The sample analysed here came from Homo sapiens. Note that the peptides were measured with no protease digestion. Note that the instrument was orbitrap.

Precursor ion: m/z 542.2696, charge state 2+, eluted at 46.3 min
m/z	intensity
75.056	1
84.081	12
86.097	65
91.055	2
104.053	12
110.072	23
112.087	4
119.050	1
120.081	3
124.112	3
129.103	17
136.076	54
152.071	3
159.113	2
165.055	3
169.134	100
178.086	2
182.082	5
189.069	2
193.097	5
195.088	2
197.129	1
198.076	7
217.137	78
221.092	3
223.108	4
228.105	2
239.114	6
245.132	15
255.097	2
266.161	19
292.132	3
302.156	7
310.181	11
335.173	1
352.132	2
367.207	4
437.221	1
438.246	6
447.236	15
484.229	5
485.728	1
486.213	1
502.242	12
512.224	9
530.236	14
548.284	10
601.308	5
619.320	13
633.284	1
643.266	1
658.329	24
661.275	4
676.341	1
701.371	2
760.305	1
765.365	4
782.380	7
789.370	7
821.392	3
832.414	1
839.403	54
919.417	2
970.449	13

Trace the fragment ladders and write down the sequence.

Neutral precursor mass: 1082.525 Da, from m/z 542.2696 at charge 2+.

y series (read from the C-terminus; start 19.018, water plus a proton):
y1 182.082: +163.064 = Y
y2 310.181: +128.099 = K
y3 447.236: +137.055 = H
y4 548.284: +101.048 = T
y5 619.320: +71.036 = A
y6 782.380: +163.060 = Y
y7 839.403: +57.023 = G
y8 970.449: +131.046 = M
Between the last y ion and the whole peptide (MH+): 113.08 = L/I

b series, read from the N-terminus, starting from a proton (1.007):
b2 245.132: +244.125 = possibly F + P, or L/I + M
b3 302.156: +57.024 = G

Peptide matched to the spectrum: LMGYATHKY, computed mass 1082.522 Da. The steps do not tell L from I, so the letters chosen there are not shown by the ladders.

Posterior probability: 0.99
Peak identities: K-NH3 immonium = 84.08 | L/I immonium = 86.10 | M immonium = 104.05 | H immonium = 110.07 | Y immonium = 136.08 | y(1) = 182.08 | MG internal = 189.07 | GY-CO internal = 193.10 | a(2) = 217.14 | GY internal = 221.09 | TH internal = 239.11 | b(2) = 245.13 | HK internal = 266.16 | GYA internal = 292.13 | b(3) = 302.16 | y(2) = 310.18 | MGY internal = 352.13 | THK internal = 367.21 | ATHK internal = 438.25 | y(3) = 447.24 | y(8)++ = 485.73 | y(4) = 548.28 | y(5)-H2O = 601.31 | y(5) = 619.32 | y(6)-NH3 = 765.37 | y(6) = 782.38 | y(7)-H2O = 821.39 | y(7) = 839.40 | y(8) = 970.45